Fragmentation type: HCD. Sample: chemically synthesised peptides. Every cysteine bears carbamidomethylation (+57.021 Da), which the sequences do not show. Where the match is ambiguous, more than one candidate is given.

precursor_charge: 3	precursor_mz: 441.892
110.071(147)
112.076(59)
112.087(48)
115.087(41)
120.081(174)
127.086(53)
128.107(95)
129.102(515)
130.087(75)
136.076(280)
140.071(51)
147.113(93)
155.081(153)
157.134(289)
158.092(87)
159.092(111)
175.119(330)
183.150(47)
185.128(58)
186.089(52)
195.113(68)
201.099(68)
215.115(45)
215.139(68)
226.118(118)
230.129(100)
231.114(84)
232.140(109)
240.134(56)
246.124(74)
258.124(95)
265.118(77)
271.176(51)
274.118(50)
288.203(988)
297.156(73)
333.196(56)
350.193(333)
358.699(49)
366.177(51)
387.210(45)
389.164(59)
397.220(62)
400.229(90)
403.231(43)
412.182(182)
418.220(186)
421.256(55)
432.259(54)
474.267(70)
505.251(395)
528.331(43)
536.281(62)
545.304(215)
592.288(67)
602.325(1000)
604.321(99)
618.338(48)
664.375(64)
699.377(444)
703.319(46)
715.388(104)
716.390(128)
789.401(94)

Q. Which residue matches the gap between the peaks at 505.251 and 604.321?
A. The gap comes to 99.070. The residue that fits is valine (V), residue mass 99.068.

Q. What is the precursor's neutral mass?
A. Take the m/z, subtract 1.00728, multiply what remains by 3, and you get 1322.654 Da.

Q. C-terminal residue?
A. Arginine, R.

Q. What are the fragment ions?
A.
112.087  immonium R-NH3
120.081  immonium F
158.092  y1-NH3
159.092  immonium W
175.119  y1
201.099  y3-NH3++
215.115  y2-NH3
232.140  y2
258.124  b2-H2O
389.164  b3-H2O
418.220  y3
505.251  y4
592.288  b5
604.321  y5
703.319  b6-NH3
789.401  y7

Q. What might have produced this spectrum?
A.
#1 QFMKGQVSWGR (99%)

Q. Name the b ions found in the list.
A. b5.

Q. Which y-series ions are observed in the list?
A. y1, y2, y3, y4, y5 and y7.

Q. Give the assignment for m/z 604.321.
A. That peak, m/z 604.321, is y5: the last 5 residues (VSWGR), charge 1+.